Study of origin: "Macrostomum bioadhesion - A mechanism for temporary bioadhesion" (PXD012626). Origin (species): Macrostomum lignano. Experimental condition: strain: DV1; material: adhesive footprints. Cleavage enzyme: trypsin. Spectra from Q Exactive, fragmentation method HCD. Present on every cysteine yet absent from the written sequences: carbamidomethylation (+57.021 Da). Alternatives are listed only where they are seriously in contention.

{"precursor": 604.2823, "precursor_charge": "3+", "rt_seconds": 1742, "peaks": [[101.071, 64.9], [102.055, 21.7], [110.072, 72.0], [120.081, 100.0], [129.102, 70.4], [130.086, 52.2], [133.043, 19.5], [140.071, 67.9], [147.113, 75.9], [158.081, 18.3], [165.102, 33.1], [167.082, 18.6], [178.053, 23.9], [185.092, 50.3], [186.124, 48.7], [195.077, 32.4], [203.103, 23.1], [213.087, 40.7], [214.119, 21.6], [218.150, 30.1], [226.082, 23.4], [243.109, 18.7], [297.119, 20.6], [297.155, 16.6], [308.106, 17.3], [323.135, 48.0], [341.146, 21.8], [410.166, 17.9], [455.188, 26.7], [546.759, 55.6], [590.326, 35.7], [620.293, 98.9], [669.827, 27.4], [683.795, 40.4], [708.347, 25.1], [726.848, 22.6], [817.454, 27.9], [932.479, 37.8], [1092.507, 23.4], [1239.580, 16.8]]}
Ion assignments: 101.071 Imm-Q | 102.055 a1 | 120.081 Imm-F | 129.102 y1-18 | 130.086 y1-17 | 133.043 Imm-C(cam) | 147.113 y1 | 186.124 NV-28 internal | 203.103 a2 | 213.087 b2-18 | 214.119 NV internal | 243.109 QN internal | 308.106 FC internal | 341.146 b3-18 | 455.188 b4-18 | 546.759 y9^2 | 590.326 y5 | 620.293 y10^2 | 669.827 y11^2 | 726.848 y12^2 | 817.454 y7 | 932.479 y8 | 1092.507 y9 | 1239.580 y10
Proposed peptide: ETQNVFCDNLSRAEK, 0.99
Chemical formula: C74H119N23O28S; Mass error: -3.6 ppm; Backbone bonds with an ion: 8 of 14; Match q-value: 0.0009; Precursor neutral mass: 1809.825 Da